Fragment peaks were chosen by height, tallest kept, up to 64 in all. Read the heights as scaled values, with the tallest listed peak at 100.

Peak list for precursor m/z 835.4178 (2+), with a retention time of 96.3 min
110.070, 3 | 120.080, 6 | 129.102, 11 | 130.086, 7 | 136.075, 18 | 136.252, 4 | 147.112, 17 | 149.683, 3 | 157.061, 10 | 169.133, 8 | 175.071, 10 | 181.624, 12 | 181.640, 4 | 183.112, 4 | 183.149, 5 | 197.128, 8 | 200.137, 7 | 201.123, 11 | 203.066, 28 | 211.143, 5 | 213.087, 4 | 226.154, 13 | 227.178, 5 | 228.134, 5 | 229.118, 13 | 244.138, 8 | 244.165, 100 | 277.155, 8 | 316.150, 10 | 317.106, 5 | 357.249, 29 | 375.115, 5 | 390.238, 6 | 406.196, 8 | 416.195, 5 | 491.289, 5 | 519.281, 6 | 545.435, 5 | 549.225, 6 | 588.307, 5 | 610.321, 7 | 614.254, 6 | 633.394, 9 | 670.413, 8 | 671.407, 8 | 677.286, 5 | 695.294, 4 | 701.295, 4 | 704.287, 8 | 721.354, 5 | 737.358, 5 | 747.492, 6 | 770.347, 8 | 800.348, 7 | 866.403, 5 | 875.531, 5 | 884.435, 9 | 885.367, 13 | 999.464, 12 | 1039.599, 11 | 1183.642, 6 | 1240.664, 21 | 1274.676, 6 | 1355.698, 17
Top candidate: SDLDGGSYELYIIPK (0.99)
Modifications: none | Chemical formula: C76H116N16O26 | Theoretical neutral mass: 1668.8247 Da | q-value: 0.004 | Observed mass: 1668.821 Da | Order not fixed by the main ion series: S1-D2, D4-Y8, E9-L10, Y11-I12
Assigned peaks: [(129.102, "y_1-18"), (130.086, "y_1-17"), (136.075, "immonium Y"), (147.112, "y_1"), (175.071, "a_2"), (203.066, "b_2"), (226.154, "y_2-18"), (244.165, "y_2"), (316.150, "b_3"), (357.249, "y_3"), (390.238, "int LYI"), (406.196, "int YEL"), (519.281, "int ELYI"), (633.394, "y_5"), (875.531, "y_7")]

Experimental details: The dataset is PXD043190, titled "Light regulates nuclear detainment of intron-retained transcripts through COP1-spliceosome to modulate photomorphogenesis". Species sampled: Arabidopsis thaliana. Sample details: genotype: DCS2 overexpression (YFP tag); treatment: immunoprecipitation bait DCS2 (YFP tag). Digestion enzyme: trypsin. Acquisition: HCD on Orbitrap Fusion.